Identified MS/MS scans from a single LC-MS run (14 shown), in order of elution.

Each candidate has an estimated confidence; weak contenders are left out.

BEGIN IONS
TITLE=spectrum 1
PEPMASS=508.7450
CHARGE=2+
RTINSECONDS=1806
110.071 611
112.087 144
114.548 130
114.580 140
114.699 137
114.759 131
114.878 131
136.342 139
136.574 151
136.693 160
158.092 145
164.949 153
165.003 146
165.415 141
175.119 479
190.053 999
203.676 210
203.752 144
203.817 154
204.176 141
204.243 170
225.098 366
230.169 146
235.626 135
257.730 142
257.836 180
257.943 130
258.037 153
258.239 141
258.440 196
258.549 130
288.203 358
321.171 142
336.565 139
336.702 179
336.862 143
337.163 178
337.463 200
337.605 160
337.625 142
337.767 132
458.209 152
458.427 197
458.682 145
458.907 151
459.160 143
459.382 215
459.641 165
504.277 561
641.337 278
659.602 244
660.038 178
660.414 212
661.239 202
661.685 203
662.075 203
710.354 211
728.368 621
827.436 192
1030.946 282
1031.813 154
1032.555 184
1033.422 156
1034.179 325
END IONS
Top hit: [Acetyl]-M[Oxidation]VSHSELR
Confidence: 0.99
Chemical formula: C41H69N13O15S
Error: -0.2 ppm
Share of listed intensity explained: 35%
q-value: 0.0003
Protein: Phosphoserine phosphatase (Psph, Q99LS3)
Location: 1-8
Peak annotations:
mz,ion
190.05,b_1
728.37,y_6
110.07,imm. H
504.28,y_4
175.12,y_1
288.20,y_2
641.34,y_5
710.35,y_6-H2O
827.44,y_7
158.09,y_1-NH3
112.09,imm. R-NH3
321.17,y_5(2+)

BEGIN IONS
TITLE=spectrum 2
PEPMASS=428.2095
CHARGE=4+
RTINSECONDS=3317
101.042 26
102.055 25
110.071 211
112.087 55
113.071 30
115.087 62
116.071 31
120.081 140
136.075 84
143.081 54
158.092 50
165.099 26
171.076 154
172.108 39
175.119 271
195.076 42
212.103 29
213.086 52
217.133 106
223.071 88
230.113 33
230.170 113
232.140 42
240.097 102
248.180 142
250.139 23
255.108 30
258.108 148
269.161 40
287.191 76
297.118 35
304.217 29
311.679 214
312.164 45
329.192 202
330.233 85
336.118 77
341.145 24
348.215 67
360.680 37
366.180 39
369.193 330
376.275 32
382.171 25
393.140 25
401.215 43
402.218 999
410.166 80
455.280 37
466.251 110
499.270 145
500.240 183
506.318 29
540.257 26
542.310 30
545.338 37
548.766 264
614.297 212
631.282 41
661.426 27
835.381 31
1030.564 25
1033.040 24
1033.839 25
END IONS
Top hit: [TMT6plex]-GDPDPFDDRHPGR
Confidence: 0.99
Chemical formula: C70[13C]4H109N22[15N]O24
Error: -1.8 ppm
Share of listed intensity explained: 66%
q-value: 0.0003
Protein: DDB1- and CUL4-associated factor 1 (Dcaf1, Q80TR8)
Location: 52-64
Peak annotations:
mz,ion
402.22,b_2
369.19,y_6(2+)
175.12,y_1
548.77,y_9(2+)
311.68,y_5(2+)
614.30,b_4
110.07,imm. H
329.19,y_3
500.24,y_8(2+)
499.27,b_3
120.08,imm. F
230.17,cleaved tag
466.25,y_4
287.19,b_1
112.09,imm. R-NH3
213.09,int DP
158.09,y_1-NH3
312.16,y_3-NH3
232.14,y_2
631.28,int PFDDR
366.18,y_9(3+)
360.68,y_6-NH3(2+)
835.38,y_7-NH3
540.26,y_9-NH3(2+)
165.10,y_3(2+)

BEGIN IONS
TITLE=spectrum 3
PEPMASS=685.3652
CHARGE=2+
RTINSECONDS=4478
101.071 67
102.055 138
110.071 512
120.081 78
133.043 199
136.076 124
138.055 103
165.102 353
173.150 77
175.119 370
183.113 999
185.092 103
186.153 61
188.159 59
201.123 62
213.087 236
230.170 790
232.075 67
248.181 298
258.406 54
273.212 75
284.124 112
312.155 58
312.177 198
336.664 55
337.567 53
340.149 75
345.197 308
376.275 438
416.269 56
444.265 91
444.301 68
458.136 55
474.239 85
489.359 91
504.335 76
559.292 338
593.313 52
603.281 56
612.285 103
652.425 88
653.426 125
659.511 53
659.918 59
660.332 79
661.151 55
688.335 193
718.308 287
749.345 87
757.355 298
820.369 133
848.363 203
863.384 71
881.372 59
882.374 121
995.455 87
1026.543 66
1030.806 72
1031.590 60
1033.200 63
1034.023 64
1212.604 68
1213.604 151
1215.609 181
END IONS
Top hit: [TMT6plex]-DEEDYLK[TMT6plex]
Confidence: 0.99
Chemical formula: C55[13C]8H98N10[15N]2O21
Error: -1.5 ppm
Share of listed intensity explained: 25%
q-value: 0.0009
Protein: Tyrosine-protein phosphatase non-receptor type 13 (Ptpn13, Q64512)
Location: 251-257
Peak annotations:
mz,ion
230.17,cleaved tag
376.28,y_1
345.20,b_1
718.31,b_4
102.06,imm. E
136.08,imm. Y
489.36,y_2
652.43,y_3
474.24,b_2
881.37,b_5
603.28,b_3

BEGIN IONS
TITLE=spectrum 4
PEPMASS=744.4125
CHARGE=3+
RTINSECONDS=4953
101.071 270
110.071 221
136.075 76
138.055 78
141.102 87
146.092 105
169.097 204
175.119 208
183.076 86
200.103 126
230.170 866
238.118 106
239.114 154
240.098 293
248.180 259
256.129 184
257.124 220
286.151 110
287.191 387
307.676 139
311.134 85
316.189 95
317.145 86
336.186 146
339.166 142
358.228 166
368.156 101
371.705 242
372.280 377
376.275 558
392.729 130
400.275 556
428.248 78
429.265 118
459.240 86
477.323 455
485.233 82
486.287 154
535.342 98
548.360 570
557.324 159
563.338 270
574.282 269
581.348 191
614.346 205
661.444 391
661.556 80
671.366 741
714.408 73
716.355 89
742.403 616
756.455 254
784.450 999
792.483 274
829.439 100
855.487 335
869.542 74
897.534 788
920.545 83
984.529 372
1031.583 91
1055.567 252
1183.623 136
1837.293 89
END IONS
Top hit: [TMT6plex]-QQQQIEAQQQMLATK[TMT6plex]
Confidence: 0.99
Chemical formula: C89[13C]8H165N25[15N]2O30S
Error: +0.5 ppm
Share of listed intensity explained: 38%
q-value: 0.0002
Peak annotations:
mz,ion
230.17,cleaved tag
742.40,b_4
548.36,y_3
376.28,y_1
477.32,y_2
661.44,y_4
984.53,b_6
855.49,b_5
792.48,y_5
101.07,imm. Q
1055.57,b_7
614.35,b_3
358.23,b_1
486.29,b_2
1183.62,b_8
1031.58,y_7-NH3
920.55,y_6
714.41,a_4

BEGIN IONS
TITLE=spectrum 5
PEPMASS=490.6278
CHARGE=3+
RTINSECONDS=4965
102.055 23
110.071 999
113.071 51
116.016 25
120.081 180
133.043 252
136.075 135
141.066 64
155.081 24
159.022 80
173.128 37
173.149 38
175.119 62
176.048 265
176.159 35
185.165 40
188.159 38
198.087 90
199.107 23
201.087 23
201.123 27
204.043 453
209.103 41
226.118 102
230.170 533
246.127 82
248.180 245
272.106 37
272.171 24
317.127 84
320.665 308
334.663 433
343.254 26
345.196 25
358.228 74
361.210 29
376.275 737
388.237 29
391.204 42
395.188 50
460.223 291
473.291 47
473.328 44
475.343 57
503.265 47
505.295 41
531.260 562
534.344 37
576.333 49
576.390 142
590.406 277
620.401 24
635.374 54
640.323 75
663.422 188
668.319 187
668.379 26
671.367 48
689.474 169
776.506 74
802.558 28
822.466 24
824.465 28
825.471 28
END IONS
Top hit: [TMT6plex]-DDAHLVTLK[TMT6plex]
Confidence: 0.99
Chemical formula: C60[13C]8H114N14[15N]2O19
Error: -2.7 ppm
Share of listed intensity explained: 54%
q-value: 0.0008
Protein: Isoform 6 of Synaptojanin-2 (Synj2, Q9D2G5-6)
Location: 983-991
Peak annotations:
mz,ion
110.07,imm. H
376.28,y_1
531.26,b_3
230.17,cleaved tag
334.66,b_4(2+)
460.22,b_2
590.41,y_3
668.32,b_4
689.47,y_4
640.32,a_4
503.27,a_3
391.20,b_5(2+)
209.10,int AH
173.13,int VT-CO
802.56,y_5
201.12,int VT
345.20,b_1

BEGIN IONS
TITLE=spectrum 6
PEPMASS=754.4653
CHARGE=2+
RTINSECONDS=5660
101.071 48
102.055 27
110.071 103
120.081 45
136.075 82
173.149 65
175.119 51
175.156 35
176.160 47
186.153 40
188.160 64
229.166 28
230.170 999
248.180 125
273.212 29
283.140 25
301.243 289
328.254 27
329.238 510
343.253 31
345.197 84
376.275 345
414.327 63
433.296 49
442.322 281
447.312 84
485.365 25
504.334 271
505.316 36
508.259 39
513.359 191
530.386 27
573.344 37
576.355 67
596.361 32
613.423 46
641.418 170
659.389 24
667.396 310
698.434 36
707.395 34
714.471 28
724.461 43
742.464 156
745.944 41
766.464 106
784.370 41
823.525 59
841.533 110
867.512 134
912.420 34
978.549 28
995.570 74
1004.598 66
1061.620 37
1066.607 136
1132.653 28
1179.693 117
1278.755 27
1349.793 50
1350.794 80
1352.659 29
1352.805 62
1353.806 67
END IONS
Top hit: [TMT6plex]-VIAQTVYGAK[TMT6plex]
Confidence: 0.99
Chemical formula: C64[13C]8H120N14[15N]2O18
Error: -1.0 ppm
Share of listed intensity explained: 75%
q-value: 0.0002
Protein: Monofunctional C1-tetrahydrofolate synthase, mitochondrial (Mthfd1l, Q3V3R1)
Location: 870-879
Peak annotations:
mz,ion
230.17,cleaved tag
329.24,b_1
376.28,y_1
667.40,y_4
301.24,a_1
442.32,b_2
504.33,y_3
513.36,b_3
641.42,b_4
742.46,b_5
1066.61,y_8
867.51,y_6
1179.69,y_9
841.53,b_6
766.46,y_5
447.31,y_2
136.08,imm. Y
995.57,y_7
1004.60,b_7
414.33,a_2
823.53,b_6-H2O
101.07,imm. Q
613.42,a_4
724.46,b_5-H2O
1061.62,b_8
978.55,y_7-NH3
1132.65,b_9
714.47,a_5
485.37,a_3

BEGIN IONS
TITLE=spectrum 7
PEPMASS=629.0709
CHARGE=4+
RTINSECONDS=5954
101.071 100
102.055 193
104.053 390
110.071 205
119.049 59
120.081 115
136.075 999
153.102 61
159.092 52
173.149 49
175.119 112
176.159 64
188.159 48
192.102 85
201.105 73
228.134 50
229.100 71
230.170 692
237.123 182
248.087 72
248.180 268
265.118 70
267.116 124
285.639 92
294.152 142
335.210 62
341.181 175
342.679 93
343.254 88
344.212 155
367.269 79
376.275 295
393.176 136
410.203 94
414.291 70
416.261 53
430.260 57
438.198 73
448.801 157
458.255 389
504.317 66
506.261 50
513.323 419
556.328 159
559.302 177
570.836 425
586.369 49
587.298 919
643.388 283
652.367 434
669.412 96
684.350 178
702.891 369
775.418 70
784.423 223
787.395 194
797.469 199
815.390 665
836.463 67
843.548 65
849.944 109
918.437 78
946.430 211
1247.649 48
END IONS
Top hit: [TMT6plex]-NNEPMMYTYDEYK[TMT6plex]K[TMT6plex]
Confidence: 0.99
Chemical formula: C104[13C]12H176N21[15N]3O33S2
Error: -1.7 ppm
Share of listed intensity explained: 70%
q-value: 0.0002
Protein: Collagen alpha-1(VIII) chain (Col8a1, Q00780)
Location: 681-694
Peak annotations:
mz,ion
136.08,imm. Y
587.30,b_3
230.17,cleaved tag
815.39,b_5
652.37,y_6(2+)
570.84,y_5(2+)
513.32,y_4(2+)
104.05,imm. M
458.26,b_2
702.89,y_7(2+)
376.28,y_1
784.42,y_8(2+)
946.43,b_6
787.40,a_5
102.06,imm. E
237.12,int YT-CO
684.35,b_4
559.30,a_3
448.80,y_3(2+)
344.21,b_1
849.94,y_9(2+)
367.27,y_2(2+)
918.44,a_6
201.11,int PM-CO
229.10,int PM
775.42,y_8-H2O(2+)
265.12,int YT
504.32,y_4-H2O(2+)
430.26,a_2

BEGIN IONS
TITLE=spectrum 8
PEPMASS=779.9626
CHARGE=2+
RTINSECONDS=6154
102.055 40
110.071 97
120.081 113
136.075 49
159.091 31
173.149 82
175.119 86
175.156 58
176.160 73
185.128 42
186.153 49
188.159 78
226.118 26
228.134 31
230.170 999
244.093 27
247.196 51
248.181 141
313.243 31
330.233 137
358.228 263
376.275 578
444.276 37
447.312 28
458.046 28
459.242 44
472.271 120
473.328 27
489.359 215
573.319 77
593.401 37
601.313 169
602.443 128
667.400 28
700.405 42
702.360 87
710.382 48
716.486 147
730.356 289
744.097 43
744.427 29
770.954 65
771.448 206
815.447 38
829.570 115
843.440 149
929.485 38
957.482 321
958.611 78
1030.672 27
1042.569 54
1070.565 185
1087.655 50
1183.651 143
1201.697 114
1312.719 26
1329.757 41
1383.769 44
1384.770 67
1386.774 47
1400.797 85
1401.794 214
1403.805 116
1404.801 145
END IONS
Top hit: [TMT6plex]-QNEELNLLK[TMT6plex]
Confidence: 0.99
Chemical formula: C63[13C]8H121N15[15N]2O21
Error: -1.6 ppm
Share of listed intensity explained: 69%
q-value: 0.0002
Protein: Kinectin (Ktn1, Q61595)
Location: 1227-1235
Peak annotations:
mz,ion
230.17,cleaved tag
376.28,y_1
957.48,b_6
730.36,b_4
358.23,b_1
489.36,y_2
771.45,prec-NH3(2+)
1070.57,b_7
601.31,b_3
843.44,b_5
716.49,y_4
1183.65,b_8
330.23,a_1
602.44,y_3
472.27,b_2
829.57,y_5
1201.70,y_8
702.36,a_4
958.61,y_6
573.32,a_3
770.95,prec-H2O(2+)
1042.57,a_7
1087.66,y_7
102.06,imm. E
815.45,a_5
929.49,a_6
444.28,a_2
228.13,int LN
244.09,int NE

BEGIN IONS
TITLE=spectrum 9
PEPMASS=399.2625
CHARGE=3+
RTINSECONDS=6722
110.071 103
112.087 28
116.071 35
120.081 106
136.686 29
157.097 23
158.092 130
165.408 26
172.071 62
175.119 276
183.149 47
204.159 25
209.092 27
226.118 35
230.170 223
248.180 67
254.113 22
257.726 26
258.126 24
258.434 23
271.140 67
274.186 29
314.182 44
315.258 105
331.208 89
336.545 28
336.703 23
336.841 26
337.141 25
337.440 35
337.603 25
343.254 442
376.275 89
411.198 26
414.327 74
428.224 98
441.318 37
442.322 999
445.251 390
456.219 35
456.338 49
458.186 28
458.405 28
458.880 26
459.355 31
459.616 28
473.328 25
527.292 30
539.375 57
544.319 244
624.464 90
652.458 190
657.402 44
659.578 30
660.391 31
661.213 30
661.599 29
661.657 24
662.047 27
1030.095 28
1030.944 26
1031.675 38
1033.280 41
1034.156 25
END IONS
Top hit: [TMT6plex]-LVPLVNGVR
Confidence: 0.99
Chemical formula: C52[13C]4H99N14[15N]O13
Error: +0.4 ppm
Share of listed intensity explained: 72%
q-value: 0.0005
Protein: Monofunctional C1-tetrahydrofolate synthase, mitochondrial (Mthfd1l, Q3V3R1)
Location: 521-529
Peak annotations:
mz,ion
442.32,b_2
343.25,b_1
445.25,y_4
175.12,y_1
544.32,y_5
230.17,cleaved tag
652.46,b_4
158.09,y_1-NH3
315.26,a_1
428.22,y_4-NH3
624.46,a_4
331.21,y_3
414.33,a_2
271.14,int VNG
172.07,int NG
539.38,b_3
657.40,y_6
314.18,y_3-NH3
527.29,y_5-NH3
274.19,y_2
112.09,imm. R-NH3
157.10,int GV

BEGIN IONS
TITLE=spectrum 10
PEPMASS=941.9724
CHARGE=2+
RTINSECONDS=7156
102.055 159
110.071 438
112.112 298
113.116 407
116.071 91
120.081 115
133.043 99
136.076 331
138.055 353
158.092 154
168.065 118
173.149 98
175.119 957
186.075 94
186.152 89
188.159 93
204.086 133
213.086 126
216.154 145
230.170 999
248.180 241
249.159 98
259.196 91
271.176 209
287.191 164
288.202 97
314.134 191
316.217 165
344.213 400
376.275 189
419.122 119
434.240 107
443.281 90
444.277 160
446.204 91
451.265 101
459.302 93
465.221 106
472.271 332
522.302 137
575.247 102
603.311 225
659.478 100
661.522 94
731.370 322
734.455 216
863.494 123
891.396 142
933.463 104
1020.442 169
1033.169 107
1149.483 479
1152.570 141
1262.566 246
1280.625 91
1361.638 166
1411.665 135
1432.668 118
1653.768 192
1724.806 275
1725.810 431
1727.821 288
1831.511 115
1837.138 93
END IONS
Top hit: [TMT6plex]-GGQMQC[Carbamidomethyl]EELVAYLR
Confidence: 0.99
Chemical formula: C77[13C]4H132N21[15N]O25S2
Error: +1.2 ppm
Share of listed intensity explained: 58%
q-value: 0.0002
Protein: Integrin alpha-V (Itgav, P43406)
Location: 560-573
Peak annotations:
mz,ion
230.17,cleaved tag
175.12,y_1
1149.48,b_8
344.21,b_2
472.27,b_3
136.08,imm. Y
731.37,b_5
1262.57,b_9
603.31,b_4
734.46,y_6
271.18,y_2-NH3
1020.44,b_7
1361.64,b_10
316.22,a_2
287.19,b_1
444.28,a_3
102.06,imm. E
158.09,y_1-NH3
891.40,b_6
1152.57,y_9
522.30,y_4
1411.67,y_11
863.49,y_7
419.12,int C[Carbamidomethyl]EE
1432.67,b_11
434.24,y_3-NH3
933.46,prec-NH3(2+)
451.27,y_3
133.04,imm. C(cam)
288.20,y_2
1280.63,y_10
259.20,a_1

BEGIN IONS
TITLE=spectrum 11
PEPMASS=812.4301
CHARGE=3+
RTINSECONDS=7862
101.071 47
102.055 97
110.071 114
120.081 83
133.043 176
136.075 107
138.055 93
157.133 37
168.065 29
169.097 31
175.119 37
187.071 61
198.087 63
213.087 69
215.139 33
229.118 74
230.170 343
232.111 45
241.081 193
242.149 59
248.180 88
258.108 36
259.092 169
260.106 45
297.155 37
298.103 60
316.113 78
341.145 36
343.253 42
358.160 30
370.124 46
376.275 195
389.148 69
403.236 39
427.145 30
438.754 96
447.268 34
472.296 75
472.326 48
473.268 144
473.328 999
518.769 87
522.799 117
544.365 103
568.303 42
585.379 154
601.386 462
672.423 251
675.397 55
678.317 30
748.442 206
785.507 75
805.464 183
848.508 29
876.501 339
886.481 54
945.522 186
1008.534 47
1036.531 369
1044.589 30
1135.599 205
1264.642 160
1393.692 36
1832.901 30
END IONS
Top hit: [TMT6plex]-LELYGAC[Carbamidomethyl]VEEEGALAGAPK[TMT6plex]
Confidence: 0.99
Chemical formula: C102[13C]8H177N23[15N]2O34S
Error: -5.5 ppm
Share of listed intensity explained: 76%
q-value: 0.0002
Protein: Rhotekin (Rtkn, Q8C6B2)
Location: 193-211
Peak annotations:
mz,ion
473.33,y_2
601.39,y_4
1036.53,b_7
230.17,cleaved tag
876.50,b_6
672.42,y_5
748.44,b_4
1135.60,b_8
376.28,y_1
241.08,int EE-H2O
805.46,b_5
133.04,imm. C(cam)
259.09,int EE
1264.64,b_9
585.38,b_3
136.08,imm. Y
544.37,y_3
102.06,imm. E
316.11,int EEG
472.30,b_2
785.51,y_6
229.12,int VE
389.15,int C[Carbamidomethyl]VE
187.07,int EG
298.10,int EEG-H2O
242.15,int GAL
1008.53,a_7
232.11,int C[Carbamidomethyl]V-CO
260.11,int C[Carbamidomethyl]V
343.25,b_1
297.16,int AGAP
258.11,int EGA
1393.69,b_10
169.10,int AP
358.16,int VEE
1832.90,y_16-H2O
848.51,a_6

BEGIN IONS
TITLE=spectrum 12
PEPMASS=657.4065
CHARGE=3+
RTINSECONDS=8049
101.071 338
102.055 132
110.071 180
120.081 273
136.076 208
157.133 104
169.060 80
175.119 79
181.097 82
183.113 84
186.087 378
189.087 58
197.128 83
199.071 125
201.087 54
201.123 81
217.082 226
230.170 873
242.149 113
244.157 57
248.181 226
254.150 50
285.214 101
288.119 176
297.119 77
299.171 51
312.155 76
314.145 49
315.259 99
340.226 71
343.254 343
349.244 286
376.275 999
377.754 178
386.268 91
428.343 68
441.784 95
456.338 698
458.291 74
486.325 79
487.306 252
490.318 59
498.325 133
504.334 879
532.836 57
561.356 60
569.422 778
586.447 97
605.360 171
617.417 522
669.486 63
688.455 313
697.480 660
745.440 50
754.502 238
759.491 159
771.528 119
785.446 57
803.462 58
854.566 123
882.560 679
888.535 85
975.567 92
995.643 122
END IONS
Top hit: [TMT6plex]-LILQGQLSEAALQK[TMT6plex]
Confidence: 0.99
Chemical formula: C83[13C]8H158N20[15N]2O25
Error: -0.0 ppm
Share of listed intensity explained: 75%
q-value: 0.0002
Protein: Ganglioside-induced differentiation-associated protein 2 (Gdap2, Q9DBL2)
Location: 301-314
Peak annotations:
mz,ion
376.28,y_1
504.33,y_2
230.17,cleaved tag
569.42,b_3
456.34,b_2
882.56,b_6
697.48,b_4
617.42,y_3
186.09,int QG
343.25,b_1
101.07,imm. Q
688.46,y_4
487.31,y_2-NH3
754.50,b_5
217.08,int SE
288.12,int SEA
759.49,y_5
102.06,imm. E
199.07,int SE-H2O
854.57,a_6
995.64,b_7
242.15,int LQ
315.26,a_1
975.57,y_7
888.54,y_6
183.11,int LS-H2O
201.12,int LS
486.33,y_2-H2O
428.34,a_2
669.49,a_4
189.09,int SE-CO
244.16,y_2-NH3(2+)
201.09,int EA
299.17,int LQG
314.15,int QGQ

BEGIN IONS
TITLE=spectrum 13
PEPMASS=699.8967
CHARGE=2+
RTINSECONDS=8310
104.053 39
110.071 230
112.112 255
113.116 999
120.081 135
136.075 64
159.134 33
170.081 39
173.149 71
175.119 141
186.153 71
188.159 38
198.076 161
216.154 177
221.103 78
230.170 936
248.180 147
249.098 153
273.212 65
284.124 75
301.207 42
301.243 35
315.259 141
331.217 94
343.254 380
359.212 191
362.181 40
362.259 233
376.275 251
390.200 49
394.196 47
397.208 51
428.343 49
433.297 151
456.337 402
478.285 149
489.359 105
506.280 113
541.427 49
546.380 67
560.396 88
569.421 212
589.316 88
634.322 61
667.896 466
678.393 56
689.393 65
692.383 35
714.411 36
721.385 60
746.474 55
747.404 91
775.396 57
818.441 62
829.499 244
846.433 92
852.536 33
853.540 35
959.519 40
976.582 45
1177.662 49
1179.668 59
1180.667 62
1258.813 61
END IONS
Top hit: [TMT6plex]-EFM[Oxidation]WALK[TMT6plex]
Confidence: 0.90
Chemical formula: C61[13C]8H105N11[15N]2O15S
Error: +0.4 ppm
Share of listed intensity explained: 34%
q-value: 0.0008
Protein: Myotrophin (Mtpn, P62774)
Location: 5-11
Peak annotations:
mz,ion
230.17,cleaved tag
667.90,prec-CH4SO(2+)
376.28,y_1
359.21,b_1
478.29,a_2
120.08,imm. F
506.28,b_2
489.36,y_2
331.22,a_1
846.43,b_5-CH4SO
560.40,y_3
589.32,b_3-CH4SO
775.40,b_4-CH4SO
746.47,y_4
976.58,y_6-CH4SO
959.52,b_6-CH4SO
104.05,imm. M

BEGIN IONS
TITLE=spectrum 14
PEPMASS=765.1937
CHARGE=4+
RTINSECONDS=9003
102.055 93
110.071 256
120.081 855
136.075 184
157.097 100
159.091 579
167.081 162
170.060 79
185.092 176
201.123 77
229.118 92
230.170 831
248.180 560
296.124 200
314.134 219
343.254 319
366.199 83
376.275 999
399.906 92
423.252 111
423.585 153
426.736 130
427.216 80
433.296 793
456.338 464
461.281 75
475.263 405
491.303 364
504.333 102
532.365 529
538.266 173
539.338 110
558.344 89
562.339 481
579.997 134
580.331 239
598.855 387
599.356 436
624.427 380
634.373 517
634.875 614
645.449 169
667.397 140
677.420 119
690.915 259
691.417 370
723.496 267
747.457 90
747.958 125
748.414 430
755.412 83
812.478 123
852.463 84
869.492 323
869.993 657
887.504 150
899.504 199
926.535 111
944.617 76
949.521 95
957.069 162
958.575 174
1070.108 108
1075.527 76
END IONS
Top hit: [TMT6plex]-SQLITDIIDIVK[TMT6plex]DPVPPSEYK[TMT6plex]
Confidence: 0.90
Chemical formula: C132[13C]12H236N27[15N]3O41
Error: -5.3 ppm
Share of listed intensity explained: 22%
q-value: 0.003
Protein: Membrane-associated phosphatidylinositol transfer protein 2 (Pitpnm2, Q6ZPQ6)
Location: 134-154
Peak annotations:
mz,ion
376.28,y_1
230.17,cleaved tag
475.26,y_6(2+)
869.49,b_6-H2O
136.08,imm. Y
957.07,b_13(2+)
887.50,b_6
426.74,y_5(2+)
539.34,y_2
949.52,y_6
102.06,imm. E
558.34,b_3
852.46,y_5
755.41,y_4

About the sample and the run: In terms of species, the sample is from Mus musculus. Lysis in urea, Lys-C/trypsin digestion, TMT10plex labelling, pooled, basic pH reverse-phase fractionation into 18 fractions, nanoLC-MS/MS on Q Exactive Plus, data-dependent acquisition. Peptides were produced with trypsin as the protease. These are HCD spectra.